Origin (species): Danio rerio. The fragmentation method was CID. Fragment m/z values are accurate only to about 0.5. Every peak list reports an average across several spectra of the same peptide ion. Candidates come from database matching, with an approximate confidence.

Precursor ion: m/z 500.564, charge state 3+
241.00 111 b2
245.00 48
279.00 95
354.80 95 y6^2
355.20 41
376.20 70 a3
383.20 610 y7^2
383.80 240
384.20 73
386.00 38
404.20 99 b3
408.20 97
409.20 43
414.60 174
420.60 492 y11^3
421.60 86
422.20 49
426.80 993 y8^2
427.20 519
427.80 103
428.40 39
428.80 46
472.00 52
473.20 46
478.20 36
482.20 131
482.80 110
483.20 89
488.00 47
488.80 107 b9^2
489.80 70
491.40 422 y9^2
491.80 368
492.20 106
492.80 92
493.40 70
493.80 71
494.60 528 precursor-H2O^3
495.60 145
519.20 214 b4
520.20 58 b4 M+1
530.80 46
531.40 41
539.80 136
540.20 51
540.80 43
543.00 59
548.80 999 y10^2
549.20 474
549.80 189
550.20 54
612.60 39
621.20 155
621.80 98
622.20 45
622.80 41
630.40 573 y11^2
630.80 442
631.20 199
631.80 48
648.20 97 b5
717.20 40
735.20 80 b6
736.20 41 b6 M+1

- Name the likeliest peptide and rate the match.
  - Q[Gln->pyro-Glu]EYDESGPSIVHR (99%)

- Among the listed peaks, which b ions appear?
  b2, b3, b4, b5, b6 and b9.

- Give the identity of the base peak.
  That peak, m/z 548.80, is y10^2: the last 10 residues (DESGPSIVHR), charge 2+.

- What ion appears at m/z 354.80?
  m/z 354.80 is assigned as y6^2, that is, the last 6 residues (PSIVHR), charge 2+.

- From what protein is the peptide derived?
  Actin, cytoplasmic 1 (actba, Q7ZVI7), residues 360 to 372; the same sequence is also encoded elsewhere (other genes: 1).